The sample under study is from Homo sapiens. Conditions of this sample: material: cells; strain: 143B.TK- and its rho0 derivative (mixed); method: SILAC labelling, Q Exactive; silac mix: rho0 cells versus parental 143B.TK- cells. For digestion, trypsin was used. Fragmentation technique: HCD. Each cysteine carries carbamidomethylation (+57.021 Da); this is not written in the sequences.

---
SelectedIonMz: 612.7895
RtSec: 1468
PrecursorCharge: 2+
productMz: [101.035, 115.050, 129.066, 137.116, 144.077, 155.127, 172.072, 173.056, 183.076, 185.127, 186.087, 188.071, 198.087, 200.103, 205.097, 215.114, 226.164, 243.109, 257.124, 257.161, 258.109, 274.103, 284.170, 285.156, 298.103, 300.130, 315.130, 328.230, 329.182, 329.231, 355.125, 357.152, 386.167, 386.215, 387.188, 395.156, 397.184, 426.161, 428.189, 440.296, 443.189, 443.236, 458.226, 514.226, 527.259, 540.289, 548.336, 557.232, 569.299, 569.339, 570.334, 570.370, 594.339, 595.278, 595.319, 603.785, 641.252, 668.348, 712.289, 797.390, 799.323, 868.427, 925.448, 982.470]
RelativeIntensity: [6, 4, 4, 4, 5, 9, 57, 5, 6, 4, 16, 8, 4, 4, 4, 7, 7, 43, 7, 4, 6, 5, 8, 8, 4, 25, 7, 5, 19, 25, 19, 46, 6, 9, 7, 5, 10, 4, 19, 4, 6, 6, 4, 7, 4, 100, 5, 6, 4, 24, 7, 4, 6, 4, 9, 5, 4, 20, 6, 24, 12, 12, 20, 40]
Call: [Carbamyl]-GAAGGAEQPGPGGR 99%
Formula: C48H77N19O19
Share of listed intensity explained: 64%
Bond coverage: 10 of 13
Interpreted peaks: 101.035 (b1+); 115.050 (int GG); 129.066 (int AG); 144.077 (a2+); 172.072 (b2+); 186.087 (int AGG); 200.103 (int AAG); 215.114 (a3+); 243.109 (b3+); 257.124 (int AAGG); 258.109 (int EQ); 300.130 (b4+); 315.130 (int GGAE); 357.152 (b5+); 386.167 (int GAEQ); 386.215 (y4+); 428.189 (b6+); 443.236 (y5+); 527.259 (y12++); 540.289 (y6+); 557.232 (b7+); 603.785 (p-H2O++); 668.348 (y7+); 797.390 (y8+); 868.427 (y9+); 925.448 (y10+); 982.470 (y11+)